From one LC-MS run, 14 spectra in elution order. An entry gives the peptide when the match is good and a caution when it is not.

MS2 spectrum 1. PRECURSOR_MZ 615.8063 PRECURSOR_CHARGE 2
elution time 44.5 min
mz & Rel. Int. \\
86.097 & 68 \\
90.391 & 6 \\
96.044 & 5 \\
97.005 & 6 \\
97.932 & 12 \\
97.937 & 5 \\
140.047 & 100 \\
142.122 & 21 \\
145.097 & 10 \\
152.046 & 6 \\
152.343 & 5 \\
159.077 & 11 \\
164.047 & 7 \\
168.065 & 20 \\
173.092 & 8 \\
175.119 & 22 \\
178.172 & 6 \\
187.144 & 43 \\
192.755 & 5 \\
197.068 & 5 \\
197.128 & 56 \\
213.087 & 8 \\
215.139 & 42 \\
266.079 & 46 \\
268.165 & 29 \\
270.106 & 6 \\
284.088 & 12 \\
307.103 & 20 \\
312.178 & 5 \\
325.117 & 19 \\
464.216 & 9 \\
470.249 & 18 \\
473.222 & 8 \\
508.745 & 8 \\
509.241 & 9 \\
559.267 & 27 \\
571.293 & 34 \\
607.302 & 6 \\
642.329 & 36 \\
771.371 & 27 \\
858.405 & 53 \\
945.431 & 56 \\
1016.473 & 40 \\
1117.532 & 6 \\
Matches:
- ITASSEATSAHR - 75%
Fragment matches:
175.12: y(1)
312.18: y(2)
470.25: y(4)
571.29: y(5)
642.33: y(6)
771.37: y(7)
858.41: y(8)
945.43: y(9)
473.22: y(9)²⁺
1016.47: y(10)
508.75: y(10)²⁺
1117.53: y(11)
559.27: y(11)²⁺
215.14: b(2)
464.22: y(9)-H2O²⁺
197.13: b(2)-H2O
268.17: b(3)-H2O
187.14: a(2)
607.30: prec-NH3²⁺
145.10: internal-TA-CO
159.08: internal-AS
173.09: internal-TA
86.10: immonium L/I

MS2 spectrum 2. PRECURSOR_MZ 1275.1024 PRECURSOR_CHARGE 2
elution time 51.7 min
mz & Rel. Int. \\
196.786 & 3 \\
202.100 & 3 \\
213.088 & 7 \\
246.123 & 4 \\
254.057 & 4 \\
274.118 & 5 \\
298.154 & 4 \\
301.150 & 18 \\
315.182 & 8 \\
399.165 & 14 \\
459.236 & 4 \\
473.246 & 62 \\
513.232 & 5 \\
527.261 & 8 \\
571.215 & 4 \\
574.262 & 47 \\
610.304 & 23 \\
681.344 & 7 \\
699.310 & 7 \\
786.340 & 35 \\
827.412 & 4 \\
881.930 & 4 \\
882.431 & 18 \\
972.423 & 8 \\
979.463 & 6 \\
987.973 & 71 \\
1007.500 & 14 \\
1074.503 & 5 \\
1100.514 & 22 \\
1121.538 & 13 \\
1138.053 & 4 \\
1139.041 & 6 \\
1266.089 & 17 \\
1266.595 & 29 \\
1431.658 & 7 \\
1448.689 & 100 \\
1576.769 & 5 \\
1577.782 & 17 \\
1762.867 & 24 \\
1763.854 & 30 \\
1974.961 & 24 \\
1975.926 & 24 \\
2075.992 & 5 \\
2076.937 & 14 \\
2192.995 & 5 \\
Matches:
- SWKGDPDWKPTENGPTAAHPNSR isolated at M+1 - 99%
Fragment matches:
473.25: y(4)
610.30: y(5)
681.34: y(6)
1007.50: y(10)
1121.54: y(11)
1448.69: y(14)
1576.77: y(15)
1762.87: y(16)
881.93: y(16)²⁺
1974.96: y(18)
987.97: y(18)²⁺
1138.05: y(21)²⁺
274.12: b(2)
459.24: b(4)
574.26: b(5)
786.34: b(7)
972.42: b(8)
1100.51: b(9)
1431.66: y(14)-NH3
979.46: y(18)-NH3²⁺
246.12: a(2)
1266.09: prec-NH3²⁺
213.09: internal-DP
301.15: internal-KGD
315.18: internal-WK
399.17: internal-PDW
527.26: internal-PDWK
882.43: y(16)²⁺ M+1
1266.60: prec-NH3²⁺ M+1
1577.78: y(15) M+1

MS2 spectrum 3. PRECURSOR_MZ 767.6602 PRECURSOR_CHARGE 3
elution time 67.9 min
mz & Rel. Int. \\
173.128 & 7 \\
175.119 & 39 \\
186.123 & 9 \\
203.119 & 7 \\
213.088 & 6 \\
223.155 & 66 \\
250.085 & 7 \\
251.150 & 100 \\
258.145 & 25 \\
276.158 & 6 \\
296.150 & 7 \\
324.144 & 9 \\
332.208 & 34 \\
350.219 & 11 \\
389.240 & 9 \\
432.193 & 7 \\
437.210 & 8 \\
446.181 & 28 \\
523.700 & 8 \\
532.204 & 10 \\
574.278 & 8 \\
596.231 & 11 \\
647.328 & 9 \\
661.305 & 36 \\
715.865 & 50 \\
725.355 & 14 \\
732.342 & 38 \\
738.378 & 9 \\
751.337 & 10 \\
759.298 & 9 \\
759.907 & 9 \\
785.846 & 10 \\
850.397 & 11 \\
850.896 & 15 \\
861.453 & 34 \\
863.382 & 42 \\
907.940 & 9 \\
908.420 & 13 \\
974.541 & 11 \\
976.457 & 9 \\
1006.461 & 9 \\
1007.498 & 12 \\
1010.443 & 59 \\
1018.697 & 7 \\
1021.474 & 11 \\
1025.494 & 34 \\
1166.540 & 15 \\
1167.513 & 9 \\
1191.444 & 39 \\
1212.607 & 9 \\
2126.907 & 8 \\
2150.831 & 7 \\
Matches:
- REC[+57.0215]PSESC[+57.0215]GAGVFMASHFDR isolated at M+1 - 99%
Fragment matches:
175.12: y(1)
437.21: y(3)
574.28: y(4)
661.31: y(5)
732.34: y(6)
863.38: y(7)
432.19: y(7)²⁺
1010.44: y(8)
1166.54: y(10)
446.18: b(3)
759.30: b(6)
532.20: b(9)²⁺
1191.44: b(11)
596.23: b(11)²⁺

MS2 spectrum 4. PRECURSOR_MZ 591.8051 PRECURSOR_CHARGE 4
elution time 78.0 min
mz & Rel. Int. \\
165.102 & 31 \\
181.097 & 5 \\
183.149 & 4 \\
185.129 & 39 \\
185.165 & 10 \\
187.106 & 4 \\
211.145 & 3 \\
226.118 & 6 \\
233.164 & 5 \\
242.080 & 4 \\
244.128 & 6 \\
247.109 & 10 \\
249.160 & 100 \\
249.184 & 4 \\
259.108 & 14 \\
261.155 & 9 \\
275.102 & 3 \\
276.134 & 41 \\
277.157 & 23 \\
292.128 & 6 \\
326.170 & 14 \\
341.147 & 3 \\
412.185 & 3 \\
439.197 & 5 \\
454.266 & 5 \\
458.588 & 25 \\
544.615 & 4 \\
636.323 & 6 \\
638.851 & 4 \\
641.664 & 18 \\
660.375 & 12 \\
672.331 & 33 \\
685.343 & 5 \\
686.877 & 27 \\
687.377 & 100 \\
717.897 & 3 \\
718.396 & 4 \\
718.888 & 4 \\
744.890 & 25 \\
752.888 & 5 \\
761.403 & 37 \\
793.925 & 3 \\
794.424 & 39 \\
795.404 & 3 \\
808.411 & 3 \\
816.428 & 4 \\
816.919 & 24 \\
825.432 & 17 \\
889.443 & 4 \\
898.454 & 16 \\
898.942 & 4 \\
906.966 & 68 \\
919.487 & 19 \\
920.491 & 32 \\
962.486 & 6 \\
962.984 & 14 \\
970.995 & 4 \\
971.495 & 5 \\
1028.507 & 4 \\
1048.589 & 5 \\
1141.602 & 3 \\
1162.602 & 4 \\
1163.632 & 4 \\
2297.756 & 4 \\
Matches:
- YIFQYQSDVIH[+57.0215]KIPNEANK - 40%
- YIFQYQSDVIHK[+57.0215]IPNEANK - 30%
The peaks do not settle the modification site.
Fragment matches (best match):
261.16: y(2)
672.33: y(6)
660.38: y(11)²⁺
761.40: y(13)²⁺
825.43: y(14)²⁺
906.97: y(15)²⁺
971.00: y(16)²⁺
277.16: b(2)
244.13: y(2)-NH3
752.89: y(13)-NH3²⁺
816.43: y(14)-H2O²⁺
816.92: y(14)-NH3²⁺
898.45: y(15)-NH3²⁺
962.49: y(16)-NH3²⁺
249.16: a(2)
341.15: internal-PNE
412.19: internal-PNEA
439.20: internal-FQY
971.50: y(16)²⁺ M+1

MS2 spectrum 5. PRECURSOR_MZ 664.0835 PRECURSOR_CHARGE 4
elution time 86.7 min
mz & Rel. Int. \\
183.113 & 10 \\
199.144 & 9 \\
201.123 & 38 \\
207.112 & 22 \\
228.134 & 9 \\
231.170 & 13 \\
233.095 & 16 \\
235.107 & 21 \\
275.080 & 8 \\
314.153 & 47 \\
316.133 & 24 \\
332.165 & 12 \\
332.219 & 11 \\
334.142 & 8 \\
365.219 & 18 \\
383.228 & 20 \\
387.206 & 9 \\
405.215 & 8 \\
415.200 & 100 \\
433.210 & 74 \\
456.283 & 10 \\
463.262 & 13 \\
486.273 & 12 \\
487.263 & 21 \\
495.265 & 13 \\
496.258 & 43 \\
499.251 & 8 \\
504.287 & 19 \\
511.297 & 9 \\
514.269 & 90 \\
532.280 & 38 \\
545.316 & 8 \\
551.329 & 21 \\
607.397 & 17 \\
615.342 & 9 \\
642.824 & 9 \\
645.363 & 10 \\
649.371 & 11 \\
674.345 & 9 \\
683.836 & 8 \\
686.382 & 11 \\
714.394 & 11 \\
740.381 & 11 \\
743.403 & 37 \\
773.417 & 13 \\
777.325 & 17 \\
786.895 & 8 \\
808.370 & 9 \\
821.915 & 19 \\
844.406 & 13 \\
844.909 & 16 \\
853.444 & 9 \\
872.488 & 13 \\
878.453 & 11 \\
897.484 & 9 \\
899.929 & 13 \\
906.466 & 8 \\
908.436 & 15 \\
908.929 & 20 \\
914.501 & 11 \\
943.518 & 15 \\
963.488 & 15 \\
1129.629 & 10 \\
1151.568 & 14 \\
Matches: unassigned

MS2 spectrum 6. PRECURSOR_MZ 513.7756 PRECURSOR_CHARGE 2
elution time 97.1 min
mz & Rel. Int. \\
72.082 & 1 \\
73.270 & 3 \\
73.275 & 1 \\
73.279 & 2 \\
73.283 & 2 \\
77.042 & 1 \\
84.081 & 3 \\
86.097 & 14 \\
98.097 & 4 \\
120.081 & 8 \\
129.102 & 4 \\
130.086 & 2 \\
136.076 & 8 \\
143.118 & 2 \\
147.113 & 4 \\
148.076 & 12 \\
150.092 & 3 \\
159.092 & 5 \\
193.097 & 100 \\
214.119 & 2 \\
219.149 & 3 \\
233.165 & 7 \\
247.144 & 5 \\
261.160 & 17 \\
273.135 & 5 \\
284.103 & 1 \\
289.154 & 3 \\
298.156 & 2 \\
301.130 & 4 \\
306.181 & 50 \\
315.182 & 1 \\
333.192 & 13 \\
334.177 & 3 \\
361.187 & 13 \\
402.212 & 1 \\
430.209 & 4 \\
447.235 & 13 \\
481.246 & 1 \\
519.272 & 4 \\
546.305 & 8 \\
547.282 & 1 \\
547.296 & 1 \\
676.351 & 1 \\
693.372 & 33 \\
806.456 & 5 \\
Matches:
- FLREFGEK isolated at M+1 - 95%
Fragment matches:
147.11: y(1)
261.16: b(2)
546.31: b(4)
693.37: b(5)
129.10: y(1)-H2O
130.09: y(1)-NH3
676.35: b(5)-NH3
233.17: a(2)
84.08: immonium K-NH3
86.10: immonium L/I
120.08: immonium F

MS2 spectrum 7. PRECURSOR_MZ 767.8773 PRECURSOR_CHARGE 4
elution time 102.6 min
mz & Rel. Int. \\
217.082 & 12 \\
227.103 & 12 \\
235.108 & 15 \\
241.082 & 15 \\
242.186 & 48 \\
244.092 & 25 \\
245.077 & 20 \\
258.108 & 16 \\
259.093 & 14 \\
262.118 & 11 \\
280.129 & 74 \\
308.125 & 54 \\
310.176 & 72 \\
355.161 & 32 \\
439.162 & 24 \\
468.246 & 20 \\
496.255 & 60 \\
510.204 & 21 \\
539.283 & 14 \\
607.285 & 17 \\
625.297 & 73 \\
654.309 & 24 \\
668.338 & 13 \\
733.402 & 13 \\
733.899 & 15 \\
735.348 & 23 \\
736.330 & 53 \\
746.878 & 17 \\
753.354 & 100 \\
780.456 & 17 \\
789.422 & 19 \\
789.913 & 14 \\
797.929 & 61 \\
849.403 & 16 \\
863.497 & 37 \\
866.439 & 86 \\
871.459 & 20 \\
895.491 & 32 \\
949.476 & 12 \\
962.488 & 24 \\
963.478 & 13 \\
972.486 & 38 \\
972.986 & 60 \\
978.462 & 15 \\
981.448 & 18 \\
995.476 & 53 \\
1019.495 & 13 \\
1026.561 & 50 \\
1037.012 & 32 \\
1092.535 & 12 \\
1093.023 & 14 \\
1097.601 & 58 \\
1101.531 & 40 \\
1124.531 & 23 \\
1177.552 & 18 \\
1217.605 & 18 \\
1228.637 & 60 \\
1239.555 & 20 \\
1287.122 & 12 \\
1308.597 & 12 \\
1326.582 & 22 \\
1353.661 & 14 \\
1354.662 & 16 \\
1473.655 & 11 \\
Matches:
- LKPEQLADLKNNTEFSDEELQEWYK isolated at M+1 - 99%
Fragment matches:
310.18: y(2)
496.26: y(3)
625.30: y(4)
753.35: y(5)
866.44: y(6)
995.48: y(7)
1124.53: y(8)
1239.56: y(9)
1326.58: y(10)
1473.66: y(11)
242.19: b(2)
780.46: b(7)
895.49: b(8)
733.40: b(13)²⁺
797.93: b(14)²⁺
871.46: b(15)²⁺
972.49: b(17)²⁺
1037.01: b(18)²⁺
1101.53: b(19)²⁺
607.29: y(4)-H2O
735.35: y(5)-H2O
736.33: y(5)-NH3
849.40: y(6)-NH3
978.46: y(7)-NH3
789.42: b(14)-NH3²⁺
963.48: b(17)-H2O²⁺
1092.54: b(19)-H2O²⁺
1093.02: b(19)-NH3²⁺
217.08: internal-DE-CO
227.10: internal-PE
235.11: internal-FS
241.08: internal-EE-H2O
245.08: internal-DE
258.11: internal-EQ
259.09: internal-EE
355.16: internal-PEQ
468.25: internal-PEQL
539.28: internal-PEQLA
654.31: internal-PEQLAD
733.90: b(13)²⁺ M+1
972.99: b(17)²⁺ M+1

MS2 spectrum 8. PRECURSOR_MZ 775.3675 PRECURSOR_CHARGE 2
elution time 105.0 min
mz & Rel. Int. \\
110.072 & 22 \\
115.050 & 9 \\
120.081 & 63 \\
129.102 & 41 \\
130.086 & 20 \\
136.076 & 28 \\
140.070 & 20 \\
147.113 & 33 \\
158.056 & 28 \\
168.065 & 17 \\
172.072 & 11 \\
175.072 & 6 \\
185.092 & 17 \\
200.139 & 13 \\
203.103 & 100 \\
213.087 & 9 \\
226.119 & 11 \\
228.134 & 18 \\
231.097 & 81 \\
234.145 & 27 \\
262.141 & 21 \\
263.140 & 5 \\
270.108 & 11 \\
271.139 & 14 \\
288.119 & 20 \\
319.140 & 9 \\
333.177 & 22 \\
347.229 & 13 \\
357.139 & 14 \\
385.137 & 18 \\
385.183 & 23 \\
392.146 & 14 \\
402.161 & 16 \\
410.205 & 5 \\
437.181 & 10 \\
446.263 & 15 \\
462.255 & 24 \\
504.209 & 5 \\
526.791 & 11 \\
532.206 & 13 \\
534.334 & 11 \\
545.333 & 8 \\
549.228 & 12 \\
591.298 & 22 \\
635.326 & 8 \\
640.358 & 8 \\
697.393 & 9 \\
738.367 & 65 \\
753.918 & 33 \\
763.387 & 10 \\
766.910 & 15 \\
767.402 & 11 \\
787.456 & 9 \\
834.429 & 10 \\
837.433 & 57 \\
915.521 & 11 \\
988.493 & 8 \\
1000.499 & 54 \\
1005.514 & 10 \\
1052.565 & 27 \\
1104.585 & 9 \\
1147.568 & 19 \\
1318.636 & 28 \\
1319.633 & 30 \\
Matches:
- TEGNFYVFEDLSK isolated at M+1 - 99%
Fragment matches:
147.11: y(1)
234.15: y(2)
347.23: y(3)
462.26: y(4)
591.30: y(5)
738.37: y(6)
837.43: y(7)
1000.50: y(8)
1147.57: y(9)
1318.64: y(11)
231.10: b(2)
288.12: b(3)
402.16: b(4)
549.23: b(5)
129.10: y(1)-H2O
130.09: y(1)-NH3
213.09: b(2)-H2O
270.11: b(3)-H2O
385.14: b(4)-NH3
532.21: b(5)-NH3
203.10: a(2)
172.07: internal-GN
263.14: internal-YV
319.14: internal-GNF
392.15: internal-FED
410.21: internal-FYV
120.08: immonium F
136.08: immonium Y
1319.63: y(11) M+1

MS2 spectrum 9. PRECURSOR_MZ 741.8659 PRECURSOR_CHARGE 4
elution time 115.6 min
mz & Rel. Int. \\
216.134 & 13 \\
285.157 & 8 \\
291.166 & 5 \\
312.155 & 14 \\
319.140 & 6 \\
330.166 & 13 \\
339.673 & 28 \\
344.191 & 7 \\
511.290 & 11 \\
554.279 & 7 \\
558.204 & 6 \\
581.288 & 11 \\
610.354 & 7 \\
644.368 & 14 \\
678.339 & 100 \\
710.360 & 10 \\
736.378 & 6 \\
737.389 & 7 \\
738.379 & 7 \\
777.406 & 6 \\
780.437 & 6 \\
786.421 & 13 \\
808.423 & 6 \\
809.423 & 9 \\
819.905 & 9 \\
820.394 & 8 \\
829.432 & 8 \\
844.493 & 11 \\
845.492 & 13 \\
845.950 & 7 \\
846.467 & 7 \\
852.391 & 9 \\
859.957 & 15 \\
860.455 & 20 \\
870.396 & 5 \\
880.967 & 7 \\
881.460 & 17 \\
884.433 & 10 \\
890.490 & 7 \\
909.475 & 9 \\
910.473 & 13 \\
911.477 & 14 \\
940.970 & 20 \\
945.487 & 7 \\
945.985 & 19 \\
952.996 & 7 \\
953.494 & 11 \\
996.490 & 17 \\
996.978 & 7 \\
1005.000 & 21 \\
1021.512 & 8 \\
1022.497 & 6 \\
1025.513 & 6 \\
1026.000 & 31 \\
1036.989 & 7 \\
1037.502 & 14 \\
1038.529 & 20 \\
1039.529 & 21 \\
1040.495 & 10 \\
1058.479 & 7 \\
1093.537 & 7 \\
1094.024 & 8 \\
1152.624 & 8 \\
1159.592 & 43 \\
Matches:
- GPVHYGVC[+57.0215]STWFNGLKPGDIVPC[+57.0215]FVR isolated at M+2 - 85%
Fragment matches:
581.29: y(4)
678.34: y(5)
339.67: y(5)²⁺
777.41: y(6)
890.49: y(7)
1159.59: y(10)
786.42: y(14)²⁺
859.96: y(15)²⁺
953.00: y(16)²⁺
554.28: b(5)
710.36: b(7)
870.40: b(8)
1058.48: b(10)
1036.99: b(19)²⁺
1093.54: b(20)²⁺
1038.53: y(18)-NH3²⁺
852.39: b(8)-H2O
285.16: internal-NGL
319.14: internal-FNG
860.46: y(15)²⁺ M+1
953.49: y(16)²⁺ M+1

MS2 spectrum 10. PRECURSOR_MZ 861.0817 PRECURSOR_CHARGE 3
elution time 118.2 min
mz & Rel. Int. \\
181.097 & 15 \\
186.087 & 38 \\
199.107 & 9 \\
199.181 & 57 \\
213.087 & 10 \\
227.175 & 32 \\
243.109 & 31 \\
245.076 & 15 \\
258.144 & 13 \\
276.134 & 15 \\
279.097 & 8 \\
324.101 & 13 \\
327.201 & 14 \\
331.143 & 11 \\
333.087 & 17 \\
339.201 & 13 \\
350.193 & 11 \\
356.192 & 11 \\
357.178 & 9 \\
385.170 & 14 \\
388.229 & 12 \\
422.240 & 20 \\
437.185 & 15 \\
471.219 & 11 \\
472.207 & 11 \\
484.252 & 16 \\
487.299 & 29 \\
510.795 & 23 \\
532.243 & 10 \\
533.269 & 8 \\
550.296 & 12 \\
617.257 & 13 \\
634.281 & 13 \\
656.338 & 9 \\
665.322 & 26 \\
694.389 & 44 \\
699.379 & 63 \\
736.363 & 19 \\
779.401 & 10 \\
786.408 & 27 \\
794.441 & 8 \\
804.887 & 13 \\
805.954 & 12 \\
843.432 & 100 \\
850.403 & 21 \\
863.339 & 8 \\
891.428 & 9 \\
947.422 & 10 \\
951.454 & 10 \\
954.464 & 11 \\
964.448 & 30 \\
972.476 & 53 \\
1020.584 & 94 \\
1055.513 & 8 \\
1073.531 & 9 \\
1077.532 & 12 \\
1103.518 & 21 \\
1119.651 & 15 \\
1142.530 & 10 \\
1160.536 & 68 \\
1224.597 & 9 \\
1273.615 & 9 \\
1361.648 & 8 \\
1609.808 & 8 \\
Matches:
- NAGIDYPIQTFSIGMEGSPDVAAAR isolated at M+1 - 98%
Fragment matches:
388.23: y(4)
487.30: y(5)
699.38: y(7)
350.19: y(7)²⁺
786.41: y(8)
843.43: y(9)
1103.52: y(11)
1160.54: y(12)
1273.62: y(13)
804.89: y(16)²⁺
1055.51: y(20)²⁺
186.09: b(2)
243.11: b(3)
356.19: b(4)
471.22: b(5)
634.28: b(6)
972.48: b(9)
1073.53: b(10)
1142.53: y(12)-H2O
1224.60: y(24)-H2O²⁺
617.26: b(6)-NH3
954.46: b(9)-H2O
213.09: internal-PD
258.14: internal-SIG
279.10: internal-DY
339.20: internal-PIQ
357.18: internal-AGID

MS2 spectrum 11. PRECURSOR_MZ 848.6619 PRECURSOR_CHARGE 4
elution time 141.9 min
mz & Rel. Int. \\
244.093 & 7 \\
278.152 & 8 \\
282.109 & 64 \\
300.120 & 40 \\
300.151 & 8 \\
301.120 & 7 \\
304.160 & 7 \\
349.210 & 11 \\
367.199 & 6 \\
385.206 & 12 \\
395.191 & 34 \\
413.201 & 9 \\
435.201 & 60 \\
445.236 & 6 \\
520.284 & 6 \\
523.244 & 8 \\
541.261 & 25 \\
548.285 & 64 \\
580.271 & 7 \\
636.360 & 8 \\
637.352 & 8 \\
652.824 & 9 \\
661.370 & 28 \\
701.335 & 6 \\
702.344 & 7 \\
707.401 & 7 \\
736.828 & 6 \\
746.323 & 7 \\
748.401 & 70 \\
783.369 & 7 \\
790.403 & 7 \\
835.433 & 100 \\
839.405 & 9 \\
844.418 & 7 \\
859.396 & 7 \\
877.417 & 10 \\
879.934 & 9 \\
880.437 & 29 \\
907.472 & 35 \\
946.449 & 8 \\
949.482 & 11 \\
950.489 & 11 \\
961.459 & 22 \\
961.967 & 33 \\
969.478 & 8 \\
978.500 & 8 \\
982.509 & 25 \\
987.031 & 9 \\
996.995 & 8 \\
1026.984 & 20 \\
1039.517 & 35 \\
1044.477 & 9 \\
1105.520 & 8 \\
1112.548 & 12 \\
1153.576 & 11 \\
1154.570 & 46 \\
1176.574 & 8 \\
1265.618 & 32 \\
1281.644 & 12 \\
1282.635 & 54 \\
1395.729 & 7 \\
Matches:
- LADQC[+57.0215]TGLQGFLIFHSFGGGTGSGFSSLLMER isolated at M+1 - 90%
Fragment matches:
304.16: y(2)
435.20: y(3)
548.29: y(4)
661.37: y(5)
748.40: y(6)
835.43: y(7)
982.51: y(8)
1039.52: y(9)
300.15: b(3)
746.32: b(7)
859.40: b(8)
1044.48: b(10)
997.00: b(18)²⁺
1176.57: b(23)²⁺

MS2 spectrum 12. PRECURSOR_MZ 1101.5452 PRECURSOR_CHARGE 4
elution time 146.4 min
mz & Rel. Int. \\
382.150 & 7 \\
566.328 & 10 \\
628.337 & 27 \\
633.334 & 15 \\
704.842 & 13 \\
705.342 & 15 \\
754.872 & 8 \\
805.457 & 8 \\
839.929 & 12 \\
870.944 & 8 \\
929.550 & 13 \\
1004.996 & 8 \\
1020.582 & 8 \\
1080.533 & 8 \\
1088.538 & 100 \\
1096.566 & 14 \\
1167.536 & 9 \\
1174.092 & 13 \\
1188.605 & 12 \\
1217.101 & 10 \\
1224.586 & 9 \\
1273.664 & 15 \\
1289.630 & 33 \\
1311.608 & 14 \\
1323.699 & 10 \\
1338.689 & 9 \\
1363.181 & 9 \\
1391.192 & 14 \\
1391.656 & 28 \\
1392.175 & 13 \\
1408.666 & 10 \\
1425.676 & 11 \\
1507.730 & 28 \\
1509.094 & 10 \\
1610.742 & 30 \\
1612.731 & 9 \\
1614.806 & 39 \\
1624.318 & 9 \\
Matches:
- DTFLRPDFTSLDVLGFGSSGIPAGINIPNYDEIRQDEGFK isolated at M+2 - 55%
Fragment matches:
1610.74: y(13)
1088.54: y(19)²⁺
1217.10: y(22)²⁺
1391.19: y(26)²⁺
1224.59: y(34)³⁺
633.33: b(5)
1408.67: b(12)
704.84: b(12)²⁺
1507.73: b(13)
1391.66: b(12)-NH3
1188.61: b(23)-H2O²⁺
1273.66: b(25)-H2O²⁺
1096.57: prec-H2O⁴⁺
566.33: internal-PAGINI
705.34: b(12)²⁺ M+1

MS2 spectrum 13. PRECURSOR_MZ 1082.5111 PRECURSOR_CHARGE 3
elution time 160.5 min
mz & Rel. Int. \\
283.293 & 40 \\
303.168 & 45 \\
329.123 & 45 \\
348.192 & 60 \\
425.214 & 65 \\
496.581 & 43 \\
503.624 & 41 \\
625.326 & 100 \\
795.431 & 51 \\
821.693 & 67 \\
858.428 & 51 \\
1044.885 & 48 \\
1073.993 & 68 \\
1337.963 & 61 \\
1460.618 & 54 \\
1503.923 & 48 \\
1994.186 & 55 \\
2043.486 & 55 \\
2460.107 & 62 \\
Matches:
- SIFYFPETLPQMFNMQQMESGISLYSR isolated at M+1 - 60%
Fragment matches:
425.21: y(3)
625.33: y(5)
795.43: y(7)
1073.99: y(18)²⁺
348.19: b(3)

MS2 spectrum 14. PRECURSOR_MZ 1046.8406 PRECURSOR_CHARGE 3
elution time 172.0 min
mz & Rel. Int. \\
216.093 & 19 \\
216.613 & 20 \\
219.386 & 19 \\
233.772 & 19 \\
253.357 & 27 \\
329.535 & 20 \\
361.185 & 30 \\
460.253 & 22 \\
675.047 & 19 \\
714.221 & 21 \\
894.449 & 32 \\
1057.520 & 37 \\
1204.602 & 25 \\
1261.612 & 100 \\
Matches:
- IQEAASSDSASDLIGQFGVGFYSSFLVADR isolated at M+1 - 60%
Fragment matches:
361.19: y(3)
460.25: y(4)
1057.52: y(9)
1204.60: y(10)
1261.61: y(11)

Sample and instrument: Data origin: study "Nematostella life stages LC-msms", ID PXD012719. Sample source (organism): Nematostella vectensis. The study compares proteomes, especially toxin abundances, across life stages of the sea anemone Nematostella vectensis. Unfertilized eggs (4 replicates) were re-run separately from other stages to avoid carry-over of abundant adult toxins, and one adult female sample was re-run for comparability with the earlier dataset. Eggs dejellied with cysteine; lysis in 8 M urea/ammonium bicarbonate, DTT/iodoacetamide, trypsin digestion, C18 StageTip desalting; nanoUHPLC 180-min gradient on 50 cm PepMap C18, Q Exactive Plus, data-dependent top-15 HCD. Proteins were subjected to digestion with trypsin. Fragmentation technique: HCD.